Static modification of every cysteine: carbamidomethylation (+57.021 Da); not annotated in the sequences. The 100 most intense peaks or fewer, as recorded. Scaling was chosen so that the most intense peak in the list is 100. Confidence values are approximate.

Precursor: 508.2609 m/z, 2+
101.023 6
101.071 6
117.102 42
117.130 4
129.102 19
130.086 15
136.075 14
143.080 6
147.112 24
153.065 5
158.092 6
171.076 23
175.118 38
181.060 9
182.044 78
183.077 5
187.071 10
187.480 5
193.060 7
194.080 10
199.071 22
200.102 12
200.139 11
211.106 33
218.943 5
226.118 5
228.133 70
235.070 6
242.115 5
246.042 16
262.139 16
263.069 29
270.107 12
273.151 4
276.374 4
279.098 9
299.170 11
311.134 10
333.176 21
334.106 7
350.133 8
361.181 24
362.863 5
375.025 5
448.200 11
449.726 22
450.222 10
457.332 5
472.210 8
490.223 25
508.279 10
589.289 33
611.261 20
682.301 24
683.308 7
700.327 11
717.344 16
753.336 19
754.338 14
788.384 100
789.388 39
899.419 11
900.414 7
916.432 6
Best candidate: VQAQVEGER
Estimated probability: 0.99
Modifications: none
Explained intensity: 46%
Backbone bonds with an ion: 6 of 8
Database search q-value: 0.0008
Peak identities:
175.118  y1 +R
361.181  y3 +GE
490.223  y4 +E
589.289  y5 +V
717.344  y6 +Q
788.384  y7 +A
228.133  b2 +VQ
299.170  b3 +A
158.092  y1-NH3
472.210  y4-H2O
700.327  y6-NH3
899.419  y8-NH3
449.726  y8-H2O++
211.106  b2-NH3
200.139  a2
187.071  EG internal
200.102  QA internal
101.071  immonium Q
789.388  y7 13C
900.414  y8-NH3 13C
Looks chimeric with: DM[Oxidation]AAYDADK, charge 2, m/z 508.20; its peaks: y1 147.112, y2 262.139, b2 263.069, y3 333.176, b3 334.106, y4 448.200, y5 611.261, y6 682.301, y7 753.336

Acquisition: Enzyme: trypsin. Data were collected with HCD fragmentation on Q Exactive.